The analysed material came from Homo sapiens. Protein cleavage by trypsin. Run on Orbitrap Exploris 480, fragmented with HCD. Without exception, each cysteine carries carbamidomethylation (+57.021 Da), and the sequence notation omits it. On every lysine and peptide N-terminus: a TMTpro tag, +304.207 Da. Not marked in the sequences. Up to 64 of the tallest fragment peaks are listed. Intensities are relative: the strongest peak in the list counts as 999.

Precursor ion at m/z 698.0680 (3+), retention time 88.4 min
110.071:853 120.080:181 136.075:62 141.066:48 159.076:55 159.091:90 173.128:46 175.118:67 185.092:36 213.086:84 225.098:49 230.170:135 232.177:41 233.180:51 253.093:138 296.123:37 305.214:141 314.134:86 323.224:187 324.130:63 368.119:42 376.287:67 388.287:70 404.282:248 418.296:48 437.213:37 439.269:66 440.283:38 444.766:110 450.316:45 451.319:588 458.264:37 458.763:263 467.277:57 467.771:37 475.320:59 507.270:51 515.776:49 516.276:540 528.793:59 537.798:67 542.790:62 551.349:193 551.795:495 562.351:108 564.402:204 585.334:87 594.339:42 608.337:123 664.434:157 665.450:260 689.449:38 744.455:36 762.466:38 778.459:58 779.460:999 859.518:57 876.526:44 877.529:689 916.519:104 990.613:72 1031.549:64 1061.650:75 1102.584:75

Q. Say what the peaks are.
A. 451.319 (y_1+ +K), 564.402 (y_2+ +L), 665.450 (y_3+ +T), 877.529 (y_5+ +PD), 439.269 (y_5++), 990.613 (y_6+ +L), 1061.650 (y_7+ +A), 404.282 (b_1+ +V), 551.349 (b_2+ +F), 664.434 (b_3+ +L), 779.460 (b_4+ +D), 916.519 (b_5+ +H), 458.763 (b_5++), 1031.549 (b_6+ +N(deam)), 516.276 (b_6++), 1102.584 (b_7+ +A), 551.795 (b_7++), 608.337 (b_8++ +L), 762.466 (y_4-H2O+), 859.518 (y_5-H2O+), 507.270 (b_6-H2O++), 542.790 (b_7-H2O++), 376.287 (a_1+), 185.092 (int. PD-CO), 213.086 (int. PD), 225.098 (int. DH-CO), 253.093 (int. DH), 296.123 (int. PDT-H2O), 314.134 (int. PDT), 324.130 (int. HN(deam)A), 368.119 (int. DHN(deam)), 437.213 (int. HN(deam)AL), 110.071 (imm(H)), 120.080 (imm(F)), 305.214 (intact tag)

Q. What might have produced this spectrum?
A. VFLDHN(deam)ALPDTLK
Match probability: 99%

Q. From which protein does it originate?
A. Integrin beta-2 (ITGB2, P05107), residues 367 to 379.